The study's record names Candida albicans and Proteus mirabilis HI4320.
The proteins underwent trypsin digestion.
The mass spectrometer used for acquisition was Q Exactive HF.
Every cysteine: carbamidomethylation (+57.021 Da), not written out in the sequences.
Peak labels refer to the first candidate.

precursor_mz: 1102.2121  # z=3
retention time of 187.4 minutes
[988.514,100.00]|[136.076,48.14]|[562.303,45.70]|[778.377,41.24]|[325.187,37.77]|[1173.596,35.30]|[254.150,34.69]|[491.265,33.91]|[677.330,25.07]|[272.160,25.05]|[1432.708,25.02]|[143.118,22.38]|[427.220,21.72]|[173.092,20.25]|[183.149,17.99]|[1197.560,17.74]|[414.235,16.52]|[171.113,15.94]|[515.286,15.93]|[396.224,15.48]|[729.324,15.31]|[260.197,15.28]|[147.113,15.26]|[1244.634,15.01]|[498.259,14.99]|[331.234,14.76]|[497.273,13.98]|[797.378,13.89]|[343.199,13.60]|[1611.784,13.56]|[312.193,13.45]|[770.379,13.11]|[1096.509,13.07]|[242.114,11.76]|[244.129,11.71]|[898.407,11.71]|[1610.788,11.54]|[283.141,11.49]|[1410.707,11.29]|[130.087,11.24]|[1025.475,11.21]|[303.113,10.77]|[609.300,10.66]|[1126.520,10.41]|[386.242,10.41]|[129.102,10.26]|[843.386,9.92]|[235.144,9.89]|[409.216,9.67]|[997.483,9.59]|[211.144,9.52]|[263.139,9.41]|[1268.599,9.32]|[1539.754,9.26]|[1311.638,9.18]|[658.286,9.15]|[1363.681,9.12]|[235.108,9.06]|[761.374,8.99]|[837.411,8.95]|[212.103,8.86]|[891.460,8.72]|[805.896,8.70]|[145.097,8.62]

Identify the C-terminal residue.
Lysine, i.e. K.

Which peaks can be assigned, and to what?
129.10 y1-H2O; 130.09 y1-NH3; 136.08 immonium Y; 143.12 a2; 145.10 internal TA-CO; 147.11 y1; 171.11 b2; 173.09 internal TA; 183.15 internal PI-CO; 211.14 internal PI; 212.10 internal NP; 235.11 internal AY; 235.14 internal YV-CO; 244.13 internal TAA; 254.15 b3-H2O; 260.20 y2; 263.14 internal YV; 272.16 b3; 283.14 internal ANP; 303.11 internal ACA; 312.19 internal PIT; 325.19 b4-H2O; 331.23 y3; 343.20 b4; 386.24 a5; 396.22 b5-H2O; 414.24 b5; 427.22 internal PITD; 491.27 y4; 497.27 b6-H2O; 498.26 internal PITDA; 515.29 b6; 562.30 y5; 658.29 internal PITDAC; 677.33 y6; 761.37 b16-H2O++; 770.38 b16++; 778.38 y7; 805.90 b17++; 891.46 y8; 988.51 y9; 1173.60 y11; 1244.63 y12; 1311.64 b14; 1410.71 b15; 1432.71 y14; 1539.75 b16; 1610.79 b17; 1611.78 b17 isotope

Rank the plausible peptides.
GLTAATGMDALTHAVEAYVSTAANPITDACALK
ID confidence: 99%

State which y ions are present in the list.
y1, y2, y3, y4, y5, y6, y7, y8, y9, y11, y12 and y14.

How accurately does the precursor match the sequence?
Calculated m/z: 1102.2111; error: +0.9 ppm.